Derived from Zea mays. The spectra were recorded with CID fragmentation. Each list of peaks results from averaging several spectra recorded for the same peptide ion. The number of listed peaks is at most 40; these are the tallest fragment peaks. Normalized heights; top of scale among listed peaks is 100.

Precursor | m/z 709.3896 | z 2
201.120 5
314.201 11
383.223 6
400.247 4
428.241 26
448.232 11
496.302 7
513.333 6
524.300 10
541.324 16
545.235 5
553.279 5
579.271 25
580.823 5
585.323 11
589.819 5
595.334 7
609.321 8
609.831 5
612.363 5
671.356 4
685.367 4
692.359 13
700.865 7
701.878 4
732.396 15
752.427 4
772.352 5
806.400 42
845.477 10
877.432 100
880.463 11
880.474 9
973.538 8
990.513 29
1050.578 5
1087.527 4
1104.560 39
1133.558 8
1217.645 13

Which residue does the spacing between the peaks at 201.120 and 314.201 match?
They sit 113.081 apart, and that matches leucine or isoleucine (L/I) (residue mass 113.084).

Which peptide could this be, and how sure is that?
SLLNIANIMDVSK
Confidence in the match: very strong

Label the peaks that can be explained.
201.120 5 b2
314.201 11 b3
383.223 6 unassigned
400.247 4 a4
428.241 26 b4
448.232 11 y4
496.302 7 unassigned
513.333 6 a5
524.300 10 b5-NH3
541.324 16 b5
545.235 5 unassigned
553.279 5 unassigned
579.271 25 y5
580.823 5 unassigned
585.323 11 unassigned
589.819 5 unassigned
595.334 7 b6-NH3
609.321 8 y11^2+
609.831 5 y11^2+ iso1
612.363 5 b6
671.356 4 unassigned
685.367 4 unassigned
692.359 13 y6
700.865 7 parent-NH3^2+
701.878 4 unassigned
732.396 15 unassigned
752.427 4 unassigned
772.352 5 unassigned
806.400 42 y7
845.477 10 unassigned
877.432 100 y8
880.463 11 unassigned
880.474 9 unassigned
973.538 8 unassigned
990.513 29 y9
1050.578 5 unassigned
1087.527 4 y10-NH3
1104.560 39 y10
1133.558 8 unassigned
1217.645 13 y11

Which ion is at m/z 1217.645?
Ion y11 is the peak at m/z 1217.645: the last 11 residues (LNIANIMDVSK), charge 1+.

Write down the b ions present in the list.
b2, b3, b4, b5 and b6.

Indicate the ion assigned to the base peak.
The ion y8 accounts for m/z 877.432: the last 8 residues (ANIMDVSK), charge 1+.

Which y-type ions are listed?
y4, y5, y6, y7, y8, y9, y10 and y11.